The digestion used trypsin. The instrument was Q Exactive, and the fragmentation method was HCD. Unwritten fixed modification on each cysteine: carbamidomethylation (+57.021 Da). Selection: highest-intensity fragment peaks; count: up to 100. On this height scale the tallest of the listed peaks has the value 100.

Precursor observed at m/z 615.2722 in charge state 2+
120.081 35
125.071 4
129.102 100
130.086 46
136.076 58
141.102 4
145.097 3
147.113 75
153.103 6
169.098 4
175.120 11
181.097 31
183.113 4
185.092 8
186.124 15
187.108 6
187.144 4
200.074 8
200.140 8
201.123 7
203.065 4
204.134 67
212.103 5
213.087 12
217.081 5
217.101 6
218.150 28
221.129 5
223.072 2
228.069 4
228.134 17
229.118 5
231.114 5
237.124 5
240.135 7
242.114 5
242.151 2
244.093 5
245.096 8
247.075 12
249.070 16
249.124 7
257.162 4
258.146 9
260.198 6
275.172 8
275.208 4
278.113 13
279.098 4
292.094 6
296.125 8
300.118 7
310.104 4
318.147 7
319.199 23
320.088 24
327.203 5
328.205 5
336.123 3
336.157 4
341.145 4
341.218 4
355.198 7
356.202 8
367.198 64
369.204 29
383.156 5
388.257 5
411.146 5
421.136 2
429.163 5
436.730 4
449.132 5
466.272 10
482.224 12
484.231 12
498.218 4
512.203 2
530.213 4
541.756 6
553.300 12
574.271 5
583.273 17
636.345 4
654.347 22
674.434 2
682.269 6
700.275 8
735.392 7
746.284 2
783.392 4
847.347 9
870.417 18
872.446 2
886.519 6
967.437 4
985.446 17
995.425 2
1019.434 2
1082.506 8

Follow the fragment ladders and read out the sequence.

The neutral mass of the precursor (m/z 615.2722, 2+) is 1228.530 Da.

y series from the C-terminal end, starting value H2O + H+ (19.018):
y1 147.113: +128.095 = K
y2 218.150: +71.037 = A
y3 319.199: +101.049 = T
y4 466.272: +147.073 = F
y5 553.300: +87.028 = S
y6 654.347: +101.047 = T
y7 783.392: +129.045 = E
y8 870.417: +87.025 = S
y9 985.446: +115.029 = D
y10 1082.506: +97.060 = P
Last y ion to MH+: 147.03 = M(+15.99)

For the matched peptide, M[Oxidation]PDSETSFTAK, the calculated mass is 1228.528 Da.

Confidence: confident, 99%
Peak identities:
ion	m/z
y1 +K	147.113
y2 +A	218.150
y3 +T	319.199
y4 +F	466.272
y5 +S	553.300
y6 +T	654.347
y7 +E	783.392
y8 +S	870.417
y9 +D	985.446
y10 +P	1082.506
y10^2+	541.756
b2 +M[Oxidation]P	245.096
y1-H2O	129.102
y1-NH3	130.086
y2-H2O	200.140
y2-NH3	201.123
y6-H2O	636.345
y9-H2O	967.437
b2-CH4SO	181.097
b3-CH4SO	296.125
b4-CH4SO	383.156
b5-CH4SO	512.203
b7-CH4SO	700.275
b8-CH4SO	847.347
b10-CH4SO	1019.434
a2	217.101
p-CH4SO^2+	583.273
PDS internal	300.118
TSF-H2O internal	318.147
TSF internal	336.157
PDSE internal	429.163
PDSET internal	530.213
immonium F	120.081